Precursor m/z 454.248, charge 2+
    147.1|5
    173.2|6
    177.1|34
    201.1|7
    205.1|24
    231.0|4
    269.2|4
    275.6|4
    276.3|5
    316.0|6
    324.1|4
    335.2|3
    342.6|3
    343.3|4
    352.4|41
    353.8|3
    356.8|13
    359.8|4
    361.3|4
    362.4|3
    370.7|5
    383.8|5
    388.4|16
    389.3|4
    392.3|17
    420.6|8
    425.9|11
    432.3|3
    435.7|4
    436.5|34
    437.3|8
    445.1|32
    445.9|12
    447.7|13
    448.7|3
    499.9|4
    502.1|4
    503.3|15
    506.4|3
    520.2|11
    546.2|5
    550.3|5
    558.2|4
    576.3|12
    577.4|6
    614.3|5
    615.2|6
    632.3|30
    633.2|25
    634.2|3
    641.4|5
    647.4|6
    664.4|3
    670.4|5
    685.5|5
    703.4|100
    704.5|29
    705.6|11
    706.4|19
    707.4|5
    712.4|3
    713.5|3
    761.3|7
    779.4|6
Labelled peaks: 147.1 -> y1 +K | 388.4 -> y3 +LK | 503.3 -> y4 +D | 632.3 -> y5 +E | 703.4 -> y6 +A | 352.4 -> y6^2 | 425.9 -> y7^2 +F | 205.1 -> b2 +GF | 520.2 -> b5 +AED | 761.3 -> b7 +LK | 614.3 -> y5-H2O | 685.5 -> y6-H2O | 502.1 -> b5-H2O | 615.2 -> b6-H2O | 177.1 -> a2 | 445.1 -> prec-H2O^2 | 389.3 -> y3 iso1 | 704.5 -> y6 iso1
First choice: GFAEDLKK (99%)
Molecular formula: C41H66N10O13; Calculated mass: 906.4811 Da; Share of listed intensity explained: 54%; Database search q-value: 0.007; Neutral mass: 906.481 Da

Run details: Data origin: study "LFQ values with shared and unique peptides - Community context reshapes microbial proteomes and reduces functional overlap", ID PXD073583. Synthetic consortia of gut-derived bacteria were grown as single cultures, pairwise cultures and four-member communities in YCFA medium with wheat straw fiber or fructose as the carbon source. Proteomes of cell pellets and supernatants were profiled to test how community partners, versus carbon source, shape each species' protein abundance and functional overlap. The sample: medium: YCFA medium. Digest: trypsin. Fragment ions were generated by CID. Fragment m/z values are accurate only to about 0.5.